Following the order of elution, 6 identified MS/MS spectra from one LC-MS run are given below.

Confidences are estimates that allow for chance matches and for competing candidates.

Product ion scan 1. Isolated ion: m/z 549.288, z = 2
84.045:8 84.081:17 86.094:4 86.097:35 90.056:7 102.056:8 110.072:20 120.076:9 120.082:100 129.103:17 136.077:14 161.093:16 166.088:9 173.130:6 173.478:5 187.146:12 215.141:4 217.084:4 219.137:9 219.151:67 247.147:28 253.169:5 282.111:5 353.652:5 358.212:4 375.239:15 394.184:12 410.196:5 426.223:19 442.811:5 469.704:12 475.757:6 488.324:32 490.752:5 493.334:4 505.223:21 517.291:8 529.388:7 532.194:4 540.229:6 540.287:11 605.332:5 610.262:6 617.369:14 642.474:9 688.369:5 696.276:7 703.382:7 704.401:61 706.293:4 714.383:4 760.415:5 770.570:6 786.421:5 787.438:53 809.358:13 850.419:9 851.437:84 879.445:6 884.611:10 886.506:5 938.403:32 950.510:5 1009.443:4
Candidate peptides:
* FVM(ox)SEIRTV (prob. 99%)
Peak labels: 120.082: imm. F | 851.437: y_7 | 219.151: a_2 | 704.401: y_6 | 787.438: y_7-CH4SO | 86.097: imm. L/I | 488.324: y_4 | 247.147: b_2 | 426.223: y_7++ | 375.239: y_3 | 617.369: y_5 | 394.184: b_3 | 540.287: parent-H2O++ | 219.137: y_2 | 84.045: imm. E-H2O | 517.291: parent-CH4SO++ | 102.056: imm. E | 879.445: b_7 | 610.262: b_5 | 475.757: y_8++ | 490.752: b_8++ | 950.510: y_8 | 886.506: y_8-CH4SO | 358.212: y_3-NH3 | 217.084: int(SE)

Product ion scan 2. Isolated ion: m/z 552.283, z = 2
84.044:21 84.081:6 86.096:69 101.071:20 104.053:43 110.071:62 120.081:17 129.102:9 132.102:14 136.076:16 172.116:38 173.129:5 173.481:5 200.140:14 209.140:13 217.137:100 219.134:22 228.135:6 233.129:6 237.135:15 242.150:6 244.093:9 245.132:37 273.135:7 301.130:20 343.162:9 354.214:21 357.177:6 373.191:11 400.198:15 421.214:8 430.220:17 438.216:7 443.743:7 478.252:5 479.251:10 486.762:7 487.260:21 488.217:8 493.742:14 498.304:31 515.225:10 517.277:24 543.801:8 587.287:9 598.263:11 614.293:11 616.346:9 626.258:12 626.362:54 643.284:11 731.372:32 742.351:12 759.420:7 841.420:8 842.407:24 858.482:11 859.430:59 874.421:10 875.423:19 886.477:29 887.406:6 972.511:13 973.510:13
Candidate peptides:
* MLQDVYHVV (prob. 99%)
Peak labels: 217.137: a_2 | 86.096: imm. L/I | 110.071: imm. H | 859.430: y_7 | 104.053: imm. M | 245.132: b_2 | 731.372: y_6 | 842.407: y_7-NH3 | 517.277: y_4 | 354.214: y_3 | 84.044: imm. Q-NH3 | 301.130: int(YH) | 101.071: imm. Q | 430.220: y_7++ | 136.076: imm. Y | 400.198: int(VYH) | 237.135: int(HV) | 493.742: b_8++ | 972.511: y_8 | 209.140: int(HV-CO) | 373.191: b_3 | 515.225: int(DVYH) | 587.287: b_5 | 343.162: int(QDV) | 616.346: y_5 | 244.093: int(QD) | 421.214: y_7-H2O++ | 488.217: b_4 | 841.420: y_7-H2O | 486.762: y_8++ | 273.135: int(YH-CO) | 242.150: int(LQ) | 887.406: b_7 | 357.177: int(LQD) | 478.252: y_8-NH3++
Likely also present: RILDQPYSL, 2+, precursor 552.81. Ions: 132.102: y_1 | 219.134: y_2 | 479.251: y_4 | 498.304: b_4 | 626.362: b_5 | 886.477: b_7 | 973.510: b_8

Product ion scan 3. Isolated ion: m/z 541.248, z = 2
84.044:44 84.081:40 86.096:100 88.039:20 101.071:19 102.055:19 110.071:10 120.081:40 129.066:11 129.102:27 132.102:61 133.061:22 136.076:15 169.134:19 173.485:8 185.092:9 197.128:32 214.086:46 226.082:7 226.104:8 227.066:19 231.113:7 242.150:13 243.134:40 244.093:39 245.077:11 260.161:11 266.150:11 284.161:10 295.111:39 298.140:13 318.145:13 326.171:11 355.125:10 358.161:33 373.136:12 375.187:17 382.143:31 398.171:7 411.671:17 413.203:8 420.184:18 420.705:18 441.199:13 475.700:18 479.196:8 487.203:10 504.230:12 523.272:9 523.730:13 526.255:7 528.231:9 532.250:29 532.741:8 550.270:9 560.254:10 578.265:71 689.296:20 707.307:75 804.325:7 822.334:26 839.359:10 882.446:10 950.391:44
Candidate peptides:
* FM(ox)SPVEDQL (prob. 99%)
Peak labels: 86.096: imm. L/I | 707.307: b_6 | 578.265: b_5 | 132.102: y_1 | 950.391: b_8 | 84.044: imm. E-H2O | 243.134: y_2-NH3 | 120.081: imm. F | 295.111: b_2 | 244.093: int(DQ) | 358.161: y_3-NH3 | 197.128: int(PV) | 382.143: b_3 | 822.334: b_7 | 88.039: imm. D | 689.296: b_6-H2O | 169.134: int(PV-CO) | 101.071: imm. Q | 102.055: imm. E | 227.066: int(ED-H2O) | 375.187: y_3 | 242.150: y_2-H2O | 441.199: int(PVED) | 318.145: b_3-CH4SO | 373.136: int(EDQ) | 504.230: y_4 | 245.077: int(ED) | 266.150: int(SPV-H2O) | 326.171: int(PVE) | 260.161: y_2 | 487.203: y_4-NH3 | 284.161: int(SPV) | 355.125: int(EDQ-H2O) | 560.254: b_5-H2O | 550.270: a_5 | 185.092: int(SP) | 479.196: b_4 | 413.203: int(SPVE) | 804.325: b_7-H2O | 231.113: b_2-CH4SO

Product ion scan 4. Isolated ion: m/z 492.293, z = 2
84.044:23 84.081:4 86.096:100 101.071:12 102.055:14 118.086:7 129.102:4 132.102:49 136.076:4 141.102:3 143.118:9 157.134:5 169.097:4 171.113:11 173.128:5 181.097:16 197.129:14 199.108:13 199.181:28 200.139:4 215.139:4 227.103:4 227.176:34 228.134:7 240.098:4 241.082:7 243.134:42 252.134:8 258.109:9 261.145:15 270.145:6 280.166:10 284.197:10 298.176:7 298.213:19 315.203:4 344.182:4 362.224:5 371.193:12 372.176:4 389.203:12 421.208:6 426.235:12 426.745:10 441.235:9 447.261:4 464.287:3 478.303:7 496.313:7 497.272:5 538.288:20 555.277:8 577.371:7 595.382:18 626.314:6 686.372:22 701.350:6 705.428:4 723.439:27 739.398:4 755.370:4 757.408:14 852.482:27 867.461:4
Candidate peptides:
* ILAPTVQEL (prob. 99%)
Peak labels: 86.096: imm. L/I | 132.102: y_1 | 243.134: y_2-H2O | 227.176: b_2 | 199.181: a_2 | 852.482: b_8 | 723.439: b_7 | 84.044: imm. E-H2O | 686.372: y_6 | 298.213: b_3 | 595.382: b_6 | 181.097: int(PT-H2O) | 261.145: y_2 | 102.055: imm. E | 757.408: y_7 | 199.108: int(PT) | 389.203: y_3 | 101.071: imm. Q | 371.193: y_3-H2O | 426.235: int(PTVQ) | 280.166: int(PTV-H2O) | 258.109: int(QE) | 252.134: int(APT-H2O) | 555.277: int(PTVQE) | 577.371: b_6-H2O | 496.313: b_5 | 228.134: int(VQ) | 298.176: int(PTV) | 478.303: b_5-H2O | 270.145: int(APT) | 169.097: int(AP) | 739.398: y_7-H2O | 372.176: y_3-NH3 | 705.428: b_7-H2O | 200.139: int(VQ-CO) | 240.098: int(QE-H2O) | 141.102: int(AP-CO)
Likely also present: GIIYPPPEV, 2+, precursor 492.77. Ions: 118.086: y_1 | 171.113: b_2 | 284.197: b_3 | 344.182: y_3 | 441.235: y_4 | 447.261: b_4 | 538.288: y_5 | 701.350: y_6 | 867.461: b_8

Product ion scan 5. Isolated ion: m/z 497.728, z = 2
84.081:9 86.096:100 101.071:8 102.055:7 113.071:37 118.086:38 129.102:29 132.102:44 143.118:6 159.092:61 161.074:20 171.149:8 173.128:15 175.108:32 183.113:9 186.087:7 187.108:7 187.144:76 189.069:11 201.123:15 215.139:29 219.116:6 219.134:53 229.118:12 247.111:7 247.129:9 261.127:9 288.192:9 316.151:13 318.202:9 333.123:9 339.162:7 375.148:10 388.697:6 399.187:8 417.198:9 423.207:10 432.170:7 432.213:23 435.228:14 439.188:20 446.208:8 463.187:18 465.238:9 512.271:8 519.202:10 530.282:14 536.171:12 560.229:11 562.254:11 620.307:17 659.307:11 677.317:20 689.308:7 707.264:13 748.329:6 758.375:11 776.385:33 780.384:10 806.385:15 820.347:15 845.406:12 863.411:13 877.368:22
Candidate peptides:
* GMWGGAM(ox)LGV (prob. 99%)
Peak labels: 86.096: imm. L/I | 159.092: imm. W | 118.086: y_1 | 175.108: y_2 | 877.368: b_9 | 161.074: a_2 | 620.307: y_7 | 820.347: b_8 | 806.385: y_8 | 435.228: y_4 | 707.264: b_7 | 189.069: b_2 | 560.229: b_6 | 375.148: b_3 | 288.192: y_3 | 333.123: int(GGAM(ox)) | 432.170: b_4 | 186.087: int(GGA)
Likely also present: TLSDIM(ox)VSL, 2+, precursor 497.76. Ions: 132.102: y_1 | 215.139: b_2 | 219.134: y_2 | 318.202: y_3 | 417.198: b_4 | 465.238: y_4 | 530.282: b_5 | 677.317: b_6 | 776.385: b_7 | 780.384: y_7

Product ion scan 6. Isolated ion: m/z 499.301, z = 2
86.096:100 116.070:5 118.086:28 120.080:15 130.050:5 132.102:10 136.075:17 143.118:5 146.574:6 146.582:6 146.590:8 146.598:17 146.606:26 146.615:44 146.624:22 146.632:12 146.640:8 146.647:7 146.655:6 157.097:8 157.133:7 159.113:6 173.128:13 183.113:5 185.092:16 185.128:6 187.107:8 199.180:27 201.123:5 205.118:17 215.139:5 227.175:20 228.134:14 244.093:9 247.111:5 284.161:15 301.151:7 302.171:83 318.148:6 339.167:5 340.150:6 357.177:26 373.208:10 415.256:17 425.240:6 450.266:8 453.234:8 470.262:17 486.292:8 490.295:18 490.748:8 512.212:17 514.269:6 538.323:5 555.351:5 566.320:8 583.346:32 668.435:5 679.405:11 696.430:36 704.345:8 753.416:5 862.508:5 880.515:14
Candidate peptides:
* LLLNELPSV (prob. 99%)
Peak labels: 86.096: imm. L/I | 302.171: y_3 | 696.430: b_6 | 583.346: b_5 | 118.086: y_1 | 199.180: a_2 | 357.177: int(LNE) | 227.175: b_2 | 490.295: parent-H2O++ | 205.118: y_2 | 470.262: int(LLNE) | 415.256: y_4 | 185.092: int(PS) | 284.161: y_3-H2O | 880.515: b_8 | 228.134: int(LN) | 679.405: b_6-NH3 | 244.093: int(NE) | 157.097: int(PS-CO) | 187.107: y_2-H2O | 566.320: b_5-NH3 | 862.508: b_8-H2O | 668.435: a_6 | 753.416: y_7-H2O | 555.351: a_5 | 339.167: int(LNE-H2O)

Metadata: Source species: Homo sapiens. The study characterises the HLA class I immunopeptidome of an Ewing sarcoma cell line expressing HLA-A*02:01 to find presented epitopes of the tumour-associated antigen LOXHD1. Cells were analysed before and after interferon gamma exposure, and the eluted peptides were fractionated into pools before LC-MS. Sample conditions: run type: fraction series; strain: SK-N-MC expressing HLA-A*02:01; material: cells; health: Ewing sarcoma; treatment: interferon gamma; dose: 100 IU/mL; time: 24 h; extract: HLA class I peptides (bb7.2 immunoprecipitation); fraction: 1. Protease digestion: not performed. Instrument: Orbitrap Fusion, HCD.